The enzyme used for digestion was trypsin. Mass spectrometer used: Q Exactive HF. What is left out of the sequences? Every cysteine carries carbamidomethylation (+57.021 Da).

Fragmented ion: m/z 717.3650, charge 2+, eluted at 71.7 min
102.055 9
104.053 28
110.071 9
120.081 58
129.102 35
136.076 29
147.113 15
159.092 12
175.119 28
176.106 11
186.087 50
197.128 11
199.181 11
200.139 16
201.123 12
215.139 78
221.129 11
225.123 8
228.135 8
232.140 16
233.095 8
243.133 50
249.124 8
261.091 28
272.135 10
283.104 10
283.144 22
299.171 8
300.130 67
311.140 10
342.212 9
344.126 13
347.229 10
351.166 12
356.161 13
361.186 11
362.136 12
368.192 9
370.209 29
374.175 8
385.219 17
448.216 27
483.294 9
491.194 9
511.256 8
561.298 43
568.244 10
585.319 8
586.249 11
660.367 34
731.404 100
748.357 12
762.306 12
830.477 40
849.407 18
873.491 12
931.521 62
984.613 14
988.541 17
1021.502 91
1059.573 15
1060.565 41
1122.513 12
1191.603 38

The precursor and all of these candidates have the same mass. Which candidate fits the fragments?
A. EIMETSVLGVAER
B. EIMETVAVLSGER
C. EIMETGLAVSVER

EIMETVAVLSGER, choice B. Looking at matched b and y ions, we get 7 for A, 12 for B and 8 for C.

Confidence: 0.90
Peak annotations:
102.055 → a1
104.053 → M immonium
175.119 → y1
201.123 → internal-TV
215.139 → a2
225.123 → b2-H2O
233.095 → internal-ME-CO
243.133 → b2
261.091 → internal-ME
344.126 → internal-MET-H2O
356.161 → b3-H2O
361.186 → y3
362.136 → internal-MET
374.175 → b3
448.216 → y4
561.298 → y5
586.249 → b5-H2O
660.367 → y6
731.404 → y7
830.477 → y8
931.521 → y9
1060.565 → y10
1191.603 → y11